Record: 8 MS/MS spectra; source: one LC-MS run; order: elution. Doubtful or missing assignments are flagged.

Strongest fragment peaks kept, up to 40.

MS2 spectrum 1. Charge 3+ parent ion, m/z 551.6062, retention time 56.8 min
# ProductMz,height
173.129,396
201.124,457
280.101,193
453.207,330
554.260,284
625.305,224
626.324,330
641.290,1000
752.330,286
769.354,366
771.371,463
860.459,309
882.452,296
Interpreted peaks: y3 at 453.207; y4 at 554.260; b6-H2O at 625.305; y5 at 641.290; y6-NH3 at 752.330; y6 at 769.354; b7 at 771.371
Leading candidate: LGHYATQLQSTYDR 0.90
Mass error: +0.8 ppm; Share of listed intensity explained: 60%; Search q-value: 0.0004; Taxon: Mus musculus

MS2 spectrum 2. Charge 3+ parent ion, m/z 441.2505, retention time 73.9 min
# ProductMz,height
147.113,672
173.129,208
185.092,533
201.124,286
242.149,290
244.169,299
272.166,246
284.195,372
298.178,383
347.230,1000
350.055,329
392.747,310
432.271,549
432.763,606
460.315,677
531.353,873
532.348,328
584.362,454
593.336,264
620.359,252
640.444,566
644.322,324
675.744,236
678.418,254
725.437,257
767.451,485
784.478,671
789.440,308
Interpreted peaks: y1 at 147.113; y3 at 347.230; y4 at 460.315; y5 at 531.353; b6 at 644.322; y6 at 678.418; y7-H2O at 789.440
Leading candidate: VKDTAEFAISIK 0.90
Mass error: +0.6 ppm; Share of listed intensity explained: 34%; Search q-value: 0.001; Taxon: Mus musculus

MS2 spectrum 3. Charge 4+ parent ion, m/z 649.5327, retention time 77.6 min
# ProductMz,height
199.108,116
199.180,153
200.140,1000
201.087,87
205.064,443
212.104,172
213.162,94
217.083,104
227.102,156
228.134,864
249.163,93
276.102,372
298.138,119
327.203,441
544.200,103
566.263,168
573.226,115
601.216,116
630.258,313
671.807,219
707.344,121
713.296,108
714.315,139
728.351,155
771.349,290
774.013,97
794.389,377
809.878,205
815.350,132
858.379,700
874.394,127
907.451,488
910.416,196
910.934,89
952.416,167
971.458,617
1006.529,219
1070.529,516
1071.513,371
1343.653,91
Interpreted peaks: b2 at 205.064; b3-CH4SO at 212.104; y2-H2O at 217.083; b3 at 276.102; APE internal at 298.138; y5 at 544.200; b6 at 573.226; y6 at 601.216; b7 at 630.258; y12^2 at 671.807; b8-CH4SO at 713.296; y7 at 714.315; y13^2 at 728.351; y21^3 at 774.013; y14^2 at 809.878; y8 at 815.350; y15^2 at 874.394; y9 at 952.416
Leading candidate: M(+15.99)GAPEAGM(+15.99)AEYLFDKHTLGHGDES 0.99
Mass error: -1.4 ppm; Share of listed intensity explained: 31%; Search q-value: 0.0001; Taxon: Mus musculus
Likely also present: NIVLSGGSTM(+15.99)FR (2+, m/z 649.33): b2 at 228.134; b3 at 327.203; y7 at 771.349; y8 at 858.379; y9 at 971.458; y10 at 1070.529

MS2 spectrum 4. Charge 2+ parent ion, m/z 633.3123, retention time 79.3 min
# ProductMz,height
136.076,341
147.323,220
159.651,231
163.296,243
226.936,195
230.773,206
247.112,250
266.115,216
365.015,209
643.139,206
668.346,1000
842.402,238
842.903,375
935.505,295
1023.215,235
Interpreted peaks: immonium Y at 136.076; y5 at 668.346; b8 at 842.402; y8 at 935.505
Leading candidate: DSQGPLPFYNK 0.90
Mass error: +1.0 ppm; Share of listed intensity explained: 42%; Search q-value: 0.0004; Taxon: Mus musculus

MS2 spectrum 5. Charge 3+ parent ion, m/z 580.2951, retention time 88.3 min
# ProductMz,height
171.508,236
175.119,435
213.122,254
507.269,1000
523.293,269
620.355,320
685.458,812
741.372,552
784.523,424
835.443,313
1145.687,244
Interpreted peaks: y1 at 175.119; y4 at 507.269; y5 at 620.355; b7 at 741.372; y7 at 835.443
Leading candidate: ALRPDMGYNTLANFR 0.90
Mass error: +0.8 ppm; Share of listed intensity explained: 54%; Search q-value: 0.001

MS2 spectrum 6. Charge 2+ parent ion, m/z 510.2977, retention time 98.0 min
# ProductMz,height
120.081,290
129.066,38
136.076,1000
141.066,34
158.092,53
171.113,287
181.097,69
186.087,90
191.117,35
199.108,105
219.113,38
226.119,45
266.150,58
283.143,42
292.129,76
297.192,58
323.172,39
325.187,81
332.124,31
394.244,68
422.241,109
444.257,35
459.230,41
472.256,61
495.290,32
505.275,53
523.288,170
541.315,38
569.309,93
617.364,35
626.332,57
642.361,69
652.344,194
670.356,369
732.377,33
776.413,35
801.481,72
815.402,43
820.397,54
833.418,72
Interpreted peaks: immonium F at 120.081; y1-NH3 at 158.092; a2 at 191.117; b2 at 219.113; y5 at 617.364; y7 at 801.481
Leading candidate: FAALEISLR 0.90
Mass error: -0.3 ppm; Share of listed intensity explained: 12%; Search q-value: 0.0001; Taxon: Mus musculus

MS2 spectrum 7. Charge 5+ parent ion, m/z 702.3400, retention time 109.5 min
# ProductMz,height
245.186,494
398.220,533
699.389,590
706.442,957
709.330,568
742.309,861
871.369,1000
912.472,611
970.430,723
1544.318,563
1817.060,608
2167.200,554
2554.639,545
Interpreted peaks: y4 at 398.220; b6 at 699.389; y8 at 742.309; y9 at 871.369; y10 at 970.430
Leading candidate: TFHLSLPDVELTSPVSSHAEYQVVEGDGDGGHK 0.60

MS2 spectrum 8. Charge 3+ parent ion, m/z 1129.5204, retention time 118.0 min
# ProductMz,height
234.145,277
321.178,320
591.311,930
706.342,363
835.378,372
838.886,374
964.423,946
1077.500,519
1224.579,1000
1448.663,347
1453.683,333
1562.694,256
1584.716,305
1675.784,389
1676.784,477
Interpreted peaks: y2 at 234.145; y3 at 321.178; b5 at 591.311; y7 at 706.342; y8 at 835.378; y9 at 964.423; y10 at 1077.500; y11 at 1224.579; b13 at 1448.663; b14 at 1562.694; b15 at 1675.784; b15 iso1 at 1676.784
Leading candidate: VITNYFSAHDNDANLQMDIFLEEDGNVSSK 0.90
Mass error: -0.4 ppm; Share of listed intensity explained: 86%; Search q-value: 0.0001; Taxon: Mus musculus

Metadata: Sample species: Mus musculus. Protein cleavage by trypsin. Instrument = Orbitrap Exploris 480; fragmentation = HCD.